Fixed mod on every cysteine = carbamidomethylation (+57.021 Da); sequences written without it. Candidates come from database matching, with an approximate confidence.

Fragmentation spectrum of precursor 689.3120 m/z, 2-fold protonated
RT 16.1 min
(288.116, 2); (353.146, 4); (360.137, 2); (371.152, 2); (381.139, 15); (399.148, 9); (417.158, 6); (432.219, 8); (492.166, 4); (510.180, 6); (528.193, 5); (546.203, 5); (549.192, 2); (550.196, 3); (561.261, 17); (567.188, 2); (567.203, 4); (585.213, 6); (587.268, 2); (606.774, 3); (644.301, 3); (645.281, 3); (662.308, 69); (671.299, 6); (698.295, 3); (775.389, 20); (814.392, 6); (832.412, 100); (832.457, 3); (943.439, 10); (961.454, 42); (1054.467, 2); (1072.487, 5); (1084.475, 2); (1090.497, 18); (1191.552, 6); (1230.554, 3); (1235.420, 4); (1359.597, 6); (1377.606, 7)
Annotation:
432.219: y3
561.261: y4
662.308: y5
775.389: y6
832.412: y7
961.454: y8
1090.497: y9
1191.552: y10
288.116: b3
417.158: b4
546.203: b5
644.301: y5-18
645.281: y5-17
943.439: y8-18
1072.487: y9-18
587.268: y10-18^2+
1230.554: y11-18
399.148: b4-18
528.193: b5-18
585.213: b6-18
698.295: b7-18
1377.606: prec
360.137: int TEE
Ranking:
#1 EGTEEGLTEQER 99%
PTMs: none; Molecular formula: C54H88N16O26; Calculated monoisotopic mass: 1376.6056 Da; Share of listed intensity explained: 83%; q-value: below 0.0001; Protein: Complement C3-like (LOC113065133, A0A6P6M5W1); Precursor neutral mass: 1376.609 Da

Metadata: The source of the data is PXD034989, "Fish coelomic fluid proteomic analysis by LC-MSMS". enzyme=trypsin. The experiment used timsTOF Pro as its mass spectrometer.